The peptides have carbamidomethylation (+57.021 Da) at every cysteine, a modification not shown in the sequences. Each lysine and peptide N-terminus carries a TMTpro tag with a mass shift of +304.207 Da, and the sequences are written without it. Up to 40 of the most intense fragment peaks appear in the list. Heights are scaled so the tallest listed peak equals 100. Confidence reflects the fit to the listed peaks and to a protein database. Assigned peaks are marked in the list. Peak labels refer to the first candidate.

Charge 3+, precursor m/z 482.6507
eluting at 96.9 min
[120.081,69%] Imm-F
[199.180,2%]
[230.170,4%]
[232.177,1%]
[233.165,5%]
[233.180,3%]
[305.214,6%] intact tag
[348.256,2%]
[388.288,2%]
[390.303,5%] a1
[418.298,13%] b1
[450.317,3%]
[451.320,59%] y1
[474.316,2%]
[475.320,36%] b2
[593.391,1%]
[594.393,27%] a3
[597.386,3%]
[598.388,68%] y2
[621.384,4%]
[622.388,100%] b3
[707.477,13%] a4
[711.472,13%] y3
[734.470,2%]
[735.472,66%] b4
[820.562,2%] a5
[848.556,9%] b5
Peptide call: IGFLLFK [80%]; or IGFILFK [15%]
These differ only by I and L, which have the same mass.
Measured neutral mass: 1444.930 Da

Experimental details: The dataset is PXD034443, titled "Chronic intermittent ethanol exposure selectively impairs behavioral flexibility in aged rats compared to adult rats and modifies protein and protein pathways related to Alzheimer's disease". Origin (species): Rattus norvegicus. Sample conditions: material: hippocampus; time: aged (70 weeks old at start); tmt mix: ethanol gavage and water gavage rats; fraction: 12. Protease: trypsin. Run on Q Exactive HF.